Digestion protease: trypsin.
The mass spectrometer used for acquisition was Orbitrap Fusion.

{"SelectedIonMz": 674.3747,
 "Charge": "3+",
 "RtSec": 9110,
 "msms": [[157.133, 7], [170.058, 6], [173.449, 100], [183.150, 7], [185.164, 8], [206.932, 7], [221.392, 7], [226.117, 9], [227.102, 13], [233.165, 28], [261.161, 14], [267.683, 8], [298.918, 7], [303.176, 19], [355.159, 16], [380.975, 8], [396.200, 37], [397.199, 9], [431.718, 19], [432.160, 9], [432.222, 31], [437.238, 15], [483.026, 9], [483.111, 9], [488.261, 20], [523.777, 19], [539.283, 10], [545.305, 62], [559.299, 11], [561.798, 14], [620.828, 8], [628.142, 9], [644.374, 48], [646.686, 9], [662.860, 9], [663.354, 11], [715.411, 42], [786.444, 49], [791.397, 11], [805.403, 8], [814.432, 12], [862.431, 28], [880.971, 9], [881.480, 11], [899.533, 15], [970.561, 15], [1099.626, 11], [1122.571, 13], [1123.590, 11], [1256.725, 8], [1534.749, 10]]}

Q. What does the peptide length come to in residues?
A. Residue count: 19.

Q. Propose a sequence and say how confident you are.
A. FLPEPLPQEALAAVIEAGR - 99%

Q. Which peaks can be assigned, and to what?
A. {"int(PQ)": 226.117, "int(PE)": 227.102, "a2+": 233.165, "b2+": 261.161, "y3+": 303.176, "int(PQE)": 355.159, "y4+": 432.222, "int(LPEP)": 437.238, "int(PQEAL)": 539.283, "y5+": 545.305, "y6+": 644.374, "y13++": 662.860, "y7+": 715.411, "y8+": 786.444, "y17++": 880.971, "y17++ isotope": 881.480, "y9+": 899.533, "y10+": 970.561, "y11+": 1099.626, "b10+": 1122.571}